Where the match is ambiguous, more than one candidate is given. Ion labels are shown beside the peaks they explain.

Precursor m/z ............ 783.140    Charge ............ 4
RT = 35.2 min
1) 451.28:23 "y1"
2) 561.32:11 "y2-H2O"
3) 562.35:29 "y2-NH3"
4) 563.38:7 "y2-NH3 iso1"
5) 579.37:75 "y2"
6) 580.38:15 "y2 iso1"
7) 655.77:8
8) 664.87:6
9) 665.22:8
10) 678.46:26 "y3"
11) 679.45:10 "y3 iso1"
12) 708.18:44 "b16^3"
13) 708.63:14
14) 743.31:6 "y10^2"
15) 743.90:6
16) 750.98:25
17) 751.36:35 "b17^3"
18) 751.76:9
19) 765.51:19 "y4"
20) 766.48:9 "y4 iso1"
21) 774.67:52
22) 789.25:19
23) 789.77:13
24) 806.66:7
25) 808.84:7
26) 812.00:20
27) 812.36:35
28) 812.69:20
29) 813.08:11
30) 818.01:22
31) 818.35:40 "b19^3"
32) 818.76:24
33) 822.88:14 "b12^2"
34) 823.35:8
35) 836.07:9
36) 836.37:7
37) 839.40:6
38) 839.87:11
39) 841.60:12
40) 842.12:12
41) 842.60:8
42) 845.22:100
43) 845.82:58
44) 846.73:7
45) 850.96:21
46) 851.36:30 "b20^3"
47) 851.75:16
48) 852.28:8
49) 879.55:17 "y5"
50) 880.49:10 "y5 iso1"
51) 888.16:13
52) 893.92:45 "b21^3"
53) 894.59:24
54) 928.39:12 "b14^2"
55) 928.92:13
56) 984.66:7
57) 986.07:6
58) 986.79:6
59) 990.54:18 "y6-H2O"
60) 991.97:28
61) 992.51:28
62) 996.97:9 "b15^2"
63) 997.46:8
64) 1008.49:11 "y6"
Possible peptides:
#1 (+304.21)-GSYQSSSTEERQPNHEENSVQK(+304.21): very strong
Theoretical neutral mass: 3128.5256 Da | Intensity explained: 42% | Backbone bonds with an ion: 9 of 21 | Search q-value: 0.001 | Stretches of unproven order: G1-Q12, P13-N14

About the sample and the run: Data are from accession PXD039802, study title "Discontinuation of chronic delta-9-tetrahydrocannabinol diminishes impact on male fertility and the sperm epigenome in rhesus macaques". The sample was taken from Macaca mulatta. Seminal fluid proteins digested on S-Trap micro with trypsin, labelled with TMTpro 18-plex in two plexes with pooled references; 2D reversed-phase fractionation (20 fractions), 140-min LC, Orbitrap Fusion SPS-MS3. Cleaved with trypsin. The mass spectrometer used for acquisition was Orbitrap Fusion. Fragment m/z values are accurate only to about 0.5.